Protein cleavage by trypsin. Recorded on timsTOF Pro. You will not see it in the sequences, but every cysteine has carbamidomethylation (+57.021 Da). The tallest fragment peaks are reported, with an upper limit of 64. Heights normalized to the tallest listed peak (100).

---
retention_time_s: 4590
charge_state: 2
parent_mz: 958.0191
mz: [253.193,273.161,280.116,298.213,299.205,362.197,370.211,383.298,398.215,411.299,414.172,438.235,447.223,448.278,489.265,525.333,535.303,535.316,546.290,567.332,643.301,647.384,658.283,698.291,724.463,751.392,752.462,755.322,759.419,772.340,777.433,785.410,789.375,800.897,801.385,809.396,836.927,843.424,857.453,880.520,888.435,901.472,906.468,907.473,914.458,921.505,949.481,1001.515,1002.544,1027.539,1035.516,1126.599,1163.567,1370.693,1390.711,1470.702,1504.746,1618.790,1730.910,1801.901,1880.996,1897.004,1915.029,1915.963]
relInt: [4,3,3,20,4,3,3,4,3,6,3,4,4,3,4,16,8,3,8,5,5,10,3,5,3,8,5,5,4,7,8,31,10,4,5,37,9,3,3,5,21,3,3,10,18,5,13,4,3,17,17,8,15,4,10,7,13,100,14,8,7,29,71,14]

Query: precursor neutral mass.
Using (m/z − 1.00728) × 2, the mass is 1914.024 Da.

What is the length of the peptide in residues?
It has 18 residues.

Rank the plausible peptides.
LALLNGGLQEEELSTSLK
Confidence: firm, 99%

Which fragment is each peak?
448.28 = y4, 535.30 = y5, 777.43 = y7, 906.47 = y8, 1035.52 = y9, 1163.57 = y10, 1390.71 = y13, 1504.75 = y14, 1730.91 = y16, 901.47 = y17++, 298.21 = b3, 411.30 = b4, 525.33 = b5, 752.46 = b8, 880.52 = b9, 759.42 = y7-H2O, 800.90 = y15-NH3++, 857.45 = y16-NH3++, 383.30 = a4, 724.46 = a8, 1915.03 = p
Probable co-eluting peptide: IEFGVNEVIEPSDTLPR (2+), giving 447.22 = b4, 546.29 = b5, 785.41 = y7, 789.38 = b7, 914.46 = y8, 1027.54 = y9, 1126.60 = y10